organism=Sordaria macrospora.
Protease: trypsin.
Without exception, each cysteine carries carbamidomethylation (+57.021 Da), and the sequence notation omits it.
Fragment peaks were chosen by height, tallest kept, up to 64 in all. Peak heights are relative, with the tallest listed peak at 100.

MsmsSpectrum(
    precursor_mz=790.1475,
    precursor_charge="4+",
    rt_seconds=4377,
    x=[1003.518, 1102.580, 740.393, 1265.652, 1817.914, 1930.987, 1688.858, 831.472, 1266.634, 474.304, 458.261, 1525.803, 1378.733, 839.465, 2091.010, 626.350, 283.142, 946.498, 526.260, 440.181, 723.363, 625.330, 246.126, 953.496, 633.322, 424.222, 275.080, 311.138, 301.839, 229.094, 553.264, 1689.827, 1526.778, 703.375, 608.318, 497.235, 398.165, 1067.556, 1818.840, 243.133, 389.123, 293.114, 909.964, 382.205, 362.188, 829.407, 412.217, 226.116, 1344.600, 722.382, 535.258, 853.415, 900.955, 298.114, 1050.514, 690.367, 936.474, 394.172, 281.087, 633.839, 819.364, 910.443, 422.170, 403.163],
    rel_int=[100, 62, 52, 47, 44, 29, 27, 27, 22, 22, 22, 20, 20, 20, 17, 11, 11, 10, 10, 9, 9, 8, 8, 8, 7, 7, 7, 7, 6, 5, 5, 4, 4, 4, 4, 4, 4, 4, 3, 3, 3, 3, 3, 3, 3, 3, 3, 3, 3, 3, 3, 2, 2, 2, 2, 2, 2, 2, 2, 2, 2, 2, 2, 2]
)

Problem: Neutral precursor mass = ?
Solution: The calculation (m/z − 1.00728) × 4 returns 3156.561 Da.

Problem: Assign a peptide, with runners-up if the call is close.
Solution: TLKDPANVNNCIEYFLYVGDKNDSLVR - 0.99

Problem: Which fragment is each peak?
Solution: 474.304 = y4; 703.375 = y6; 831.472 = y7; 946.498 = y8; 1003.518 = y9; 1102.580 = y10; 1265.652 = y11; 633.322 = y11^2; 1378.733 = y12; 1525.803 = y13; 1688.858 = y14; 1817.914 = y15; 1930.987 = y16; 2091.010 = y17; 1266.634 = y21^2; 458.261 = b4; 626.350 = b6; 740.393 = b7; 839.465 = b8; 953.496 = b9; 1067.556 = b10; 900.955 = y15-NH3^2; 722.382 = b7-H2O; 723.363 = b7-NH3; 362.188 = b7-NH3^2; 936.474 = b9-NH3; 1050.514 = b10-NH3; 229.094 = internal NN; 243.133 = internal IE; 275.080 = internal NC; 283.142 = internal PAN; 293.114 = internal EY; 311.138 = internal YF; 389.123 = internal NNC; 398.165 = internal DPAN; 403.163 = internal CIE; 412.217 = internal KDPA; 422.170 = internal EYF-H2O; 424.222 = internal YFL; 440.181 = internal EYF; 553.264 = internal IEYF